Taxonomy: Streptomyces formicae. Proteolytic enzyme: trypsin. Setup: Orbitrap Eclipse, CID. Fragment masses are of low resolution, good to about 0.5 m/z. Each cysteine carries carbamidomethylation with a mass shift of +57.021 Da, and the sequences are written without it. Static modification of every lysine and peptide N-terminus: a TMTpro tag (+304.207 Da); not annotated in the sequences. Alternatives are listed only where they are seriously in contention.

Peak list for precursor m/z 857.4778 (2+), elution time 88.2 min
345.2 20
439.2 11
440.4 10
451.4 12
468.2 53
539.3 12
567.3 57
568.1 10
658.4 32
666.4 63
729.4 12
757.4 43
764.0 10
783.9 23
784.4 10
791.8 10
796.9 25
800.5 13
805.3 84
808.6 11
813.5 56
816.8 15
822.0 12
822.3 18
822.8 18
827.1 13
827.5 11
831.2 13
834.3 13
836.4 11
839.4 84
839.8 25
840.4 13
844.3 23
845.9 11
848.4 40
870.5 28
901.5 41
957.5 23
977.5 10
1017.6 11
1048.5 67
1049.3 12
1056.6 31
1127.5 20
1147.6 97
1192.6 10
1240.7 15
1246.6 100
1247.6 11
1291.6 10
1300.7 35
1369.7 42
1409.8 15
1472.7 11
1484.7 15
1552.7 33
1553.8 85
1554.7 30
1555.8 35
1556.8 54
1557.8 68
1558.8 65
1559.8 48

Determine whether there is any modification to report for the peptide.
Nope.

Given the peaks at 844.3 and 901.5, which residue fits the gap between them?
gap=57.2; residue=glycine (G); residue mass=57.0

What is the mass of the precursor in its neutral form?
The expression (m/z − 1.00728) × 2 evaluates to 1712.941 Da.

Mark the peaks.
m/z 345.2: y3 +LGR
m/z 658.4: y6 +ALE
m/z 844.3: y8 +GE
m/z 901.5: y9 +G
m/z 451.4: y9 2+
m/z 1048.5: y10 +F
m/z 1147.6: y11 +V
m/z 1246.6: y12 +V
m/z 468.2: b1 +Y
m/z 567.3: b2 +V
m/z 666.4: b3 +V
m/z 813.5: b4 +F
m/z 870.5: b5 +G
m/z 1056.6: b7 +GE
m/z 1127.5: b8 +A
m/z 1240.7: b9 +L
m/z 1369.7: b10 +E
m/z 827.5: y8-NH3
m/z 539.3: a2
m/z 848.4: prec-H2O 2+
m/z 568.1: b2 isotope
m/z 1049.3: y10 isotope
m/z 1247.6: y12 isotope

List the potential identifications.
YVVFGGEALELGR
Chance of being right: 0.99

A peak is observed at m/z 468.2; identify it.
m/z 468.2 is due to b1, that is, the first residue (Y), charge 1+.